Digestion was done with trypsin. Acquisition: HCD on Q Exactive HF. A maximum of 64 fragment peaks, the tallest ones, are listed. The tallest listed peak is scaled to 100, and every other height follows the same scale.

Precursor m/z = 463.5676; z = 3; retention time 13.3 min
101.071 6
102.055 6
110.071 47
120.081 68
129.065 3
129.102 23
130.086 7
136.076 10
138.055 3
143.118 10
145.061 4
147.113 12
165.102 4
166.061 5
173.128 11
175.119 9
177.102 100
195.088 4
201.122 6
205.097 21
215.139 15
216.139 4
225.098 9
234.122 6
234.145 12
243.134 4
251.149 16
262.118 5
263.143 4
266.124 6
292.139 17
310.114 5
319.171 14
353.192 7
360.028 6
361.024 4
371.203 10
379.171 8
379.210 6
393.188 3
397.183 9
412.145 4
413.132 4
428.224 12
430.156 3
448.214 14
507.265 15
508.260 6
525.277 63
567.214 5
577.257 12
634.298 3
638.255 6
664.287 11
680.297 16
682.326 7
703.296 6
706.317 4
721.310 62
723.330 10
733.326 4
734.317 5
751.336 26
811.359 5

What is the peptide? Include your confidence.
IHQEGDALPGHSK (prob. 0.99)

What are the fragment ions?
147.113	y1
234.145	y2
371.203	y3
428.224	y4
525.277	y5
263.143	y5^2
251.149	b2
379.210	b3
680.297	b6
751.336	b7
129.102	y1-H2O
130.086	y1-NH3
353.192	y3-H2O
177.102	y3-H2O^2
507.265	y5-H2O
733.326	b7-H2O
734.317	b7-NH3
195.088	internal GH
225.098	internal HS
266.124	internal HQ
292.139	internal PGH
379.171	internal PGHS
430.156	internal QEGD
101.071	immonium Q
102.055	immonium E
110.071	immonium H

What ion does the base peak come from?
Ion: y3-H2O^2. m/z: 177.102. Corresponds to the last 3 residues (HSK), charge 2+ after loss of water.

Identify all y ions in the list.
y1, y2, y3, y4 and y5.

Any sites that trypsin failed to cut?
No missed sites.